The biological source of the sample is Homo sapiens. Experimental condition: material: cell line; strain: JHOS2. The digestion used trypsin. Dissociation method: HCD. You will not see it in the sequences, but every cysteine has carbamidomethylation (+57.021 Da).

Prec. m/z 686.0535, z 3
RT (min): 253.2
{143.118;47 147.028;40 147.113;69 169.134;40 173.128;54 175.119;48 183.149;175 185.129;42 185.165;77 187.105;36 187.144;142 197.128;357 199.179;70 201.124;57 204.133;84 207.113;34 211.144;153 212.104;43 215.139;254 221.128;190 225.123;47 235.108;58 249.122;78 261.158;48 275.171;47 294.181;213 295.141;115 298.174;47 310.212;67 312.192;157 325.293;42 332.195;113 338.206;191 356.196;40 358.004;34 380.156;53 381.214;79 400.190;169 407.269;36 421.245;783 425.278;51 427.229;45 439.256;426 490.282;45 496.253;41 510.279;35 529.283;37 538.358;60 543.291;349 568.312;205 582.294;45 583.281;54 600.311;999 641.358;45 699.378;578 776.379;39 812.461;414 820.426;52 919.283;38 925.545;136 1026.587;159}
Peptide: [Gln->pyro-Glu]-QIITFFSPLTILVGPNGAGK
Estimated probability: 0.99
Alternatives: none
Calculated mass: 2055.1405 Da | Share of listed intensity explained: 82% | Bonds covered: 14 of 19
Peak annotations:
{143.118;47(?) 147.028;40(?) 147.113;69(y1) 169.134;40(?) 173.128;54(?) 175.119;48(?) 183.149;175(internal PL-CO) 185.129;42(?) 185.165;77(?) 187.105;36(y2-NH3) 187.144;142(internal IT-CO) 197.128;357(a2) 199.179;70(?) 201.124;57(?) 204.133;84(y2) 207.113;34(b2-H2O) 211.144;153(internal PL) 212.104;43(internal PN) 215.139;254(internal IT) 221.128;190(internal TF-CO) 225.123;47(b2) 235.108;58(internal FS) 249.122;78(internal TF) 261.158;48(?) 275.171;47(y3) 294.181;213(internal PLT-H2O) 295.141;115(?) 298.174;47(internal SPL) 310.212;67(a3) 312.192;157(internal PLT) 325.293;42(?) 332.195;113(y4) 338.206;191(b3) 356.196;40(?) 358.004;34(?) 380.156;53(?) 381.214;79(?) 400.190;169(?) 407.269;36(?) 421.245;783(b4-H2O) 425.278;51(internal PLTI) 427.229;45(?) 439.256;426(b4) 490.282;45(?) 496.253;41(?) 510.279;35(?) 529.283;37(?) 538.358;60(internal PLTIL) 543.291;349(y6) 568.312;205(b5-H2O) 582.294;45(?) 583.281;54(y7-NH3) 600.311;999(y7) 641.358;45(?) 699.378;578(y8) 776.379;39(?) 812.461;414(y9) 820.426;52(b7) 919.283;38(?) 925.545;136(y10) 1026.587;159(y11)}